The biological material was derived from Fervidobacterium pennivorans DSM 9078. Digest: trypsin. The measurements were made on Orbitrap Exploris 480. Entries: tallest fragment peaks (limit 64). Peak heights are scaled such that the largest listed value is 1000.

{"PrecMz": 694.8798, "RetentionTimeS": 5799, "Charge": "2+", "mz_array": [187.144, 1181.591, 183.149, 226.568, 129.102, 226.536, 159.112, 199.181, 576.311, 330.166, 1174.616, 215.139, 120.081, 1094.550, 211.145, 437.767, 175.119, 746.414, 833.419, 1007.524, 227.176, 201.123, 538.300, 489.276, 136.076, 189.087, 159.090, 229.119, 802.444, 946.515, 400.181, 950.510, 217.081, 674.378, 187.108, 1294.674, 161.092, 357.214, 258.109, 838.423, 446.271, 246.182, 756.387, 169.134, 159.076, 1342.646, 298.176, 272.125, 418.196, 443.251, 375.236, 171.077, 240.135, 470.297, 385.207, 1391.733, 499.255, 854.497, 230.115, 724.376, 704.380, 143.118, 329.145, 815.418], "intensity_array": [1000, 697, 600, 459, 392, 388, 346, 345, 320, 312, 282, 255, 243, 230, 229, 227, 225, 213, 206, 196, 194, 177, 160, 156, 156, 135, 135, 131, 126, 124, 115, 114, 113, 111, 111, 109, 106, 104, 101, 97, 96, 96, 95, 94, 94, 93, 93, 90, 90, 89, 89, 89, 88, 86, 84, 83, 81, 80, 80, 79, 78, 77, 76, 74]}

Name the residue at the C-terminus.
Lysine [K].

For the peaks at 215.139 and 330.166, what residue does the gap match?
The gap equals 115.027 and corresponds to aspartate (D), which has a residue mass of 115.027.

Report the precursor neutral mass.
Neutral mass: 1387.745 Da; formula: (m/z − 1.00728) × 2.

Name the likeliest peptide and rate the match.
TIDLLETLEDVK, near certain

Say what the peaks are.
129.102 = y1-18, 187.144 = a2, 215.139 = b2, 246.182 = y2, 330.166 = b3, 443.251 = b4, 704.380 = y6, 815.418 = y7-18, 833.419 = y7, 946.515 = y8, 1174.616 = y10

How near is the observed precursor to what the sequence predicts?
+0.3 ppm, based on a calculated m/z of 694.8796.

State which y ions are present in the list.
y2, y6, y7, y8 and y10.

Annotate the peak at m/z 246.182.
At m/z 246.182 the ion is y2, which denotes the last 2 residues (VK), charge 1+.

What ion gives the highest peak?
That peak, m/z 187.144, is a2: the first 2 residues (TI), charge 1+, minus CO.